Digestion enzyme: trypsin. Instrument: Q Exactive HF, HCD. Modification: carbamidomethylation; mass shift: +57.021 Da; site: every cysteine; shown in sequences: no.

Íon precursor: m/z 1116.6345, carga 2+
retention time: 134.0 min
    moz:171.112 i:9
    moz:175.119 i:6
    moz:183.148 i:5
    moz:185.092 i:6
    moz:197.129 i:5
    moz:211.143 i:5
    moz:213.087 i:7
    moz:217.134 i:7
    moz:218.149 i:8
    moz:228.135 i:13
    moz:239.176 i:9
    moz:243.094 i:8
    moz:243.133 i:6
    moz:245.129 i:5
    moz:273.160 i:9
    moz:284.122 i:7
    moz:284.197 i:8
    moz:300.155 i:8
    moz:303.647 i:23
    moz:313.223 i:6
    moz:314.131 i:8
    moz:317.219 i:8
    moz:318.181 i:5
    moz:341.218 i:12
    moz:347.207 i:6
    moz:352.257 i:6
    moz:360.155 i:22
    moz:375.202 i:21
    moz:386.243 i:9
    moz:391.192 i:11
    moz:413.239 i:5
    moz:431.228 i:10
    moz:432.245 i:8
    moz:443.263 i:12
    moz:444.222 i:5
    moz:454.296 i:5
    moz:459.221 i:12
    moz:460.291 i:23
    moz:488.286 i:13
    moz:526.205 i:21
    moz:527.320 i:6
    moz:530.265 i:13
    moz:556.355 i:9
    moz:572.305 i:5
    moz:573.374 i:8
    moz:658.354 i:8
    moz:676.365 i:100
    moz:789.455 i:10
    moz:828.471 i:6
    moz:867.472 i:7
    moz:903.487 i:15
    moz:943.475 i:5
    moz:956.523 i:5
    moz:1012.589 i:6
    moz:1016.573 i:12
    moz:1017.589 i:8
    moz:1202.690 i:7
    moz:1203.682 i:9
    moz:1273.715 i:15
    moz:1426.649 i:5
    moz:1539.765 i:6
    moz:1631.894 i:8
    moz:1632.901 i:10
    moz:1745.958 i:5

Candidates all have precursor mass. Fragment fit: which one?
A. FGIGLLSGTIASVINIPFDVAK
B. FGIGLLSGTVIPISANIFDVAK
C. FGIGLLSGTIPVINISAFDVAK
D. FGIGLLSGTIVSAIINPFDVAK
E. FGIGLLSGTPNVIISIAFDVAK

A
Match counts for b and y ions: 13 for A, 7 for B, 8 for C, 11 for D and 7 for E.

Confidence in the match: 99%
Fragment ions: 676.365 -> y6, 460.291 -> a5, 360.155 -> int PFD, 375.202 -> b4, 1273.715 -> y12, 903.487 -> y8, 228.135 -> int GIG, 488.286 -> b5, 1016.573 -> y9, 459.221 -> int PFDV, 341.218 -> int INI, 789.455 -> y7, 1632.901 -> y16 M+1, 218.149 -> y2, 658.354 -> y6-H2O, 284.197 -> int IGL, 432.245 -> y4, 317.219 -> y3, 1631.894 -> y16, 1202.690 -> y11, 347.207 -> a4, 1012.589 -> b11-H2O, 828.471 -> b9-H2O, 318.181 -> b3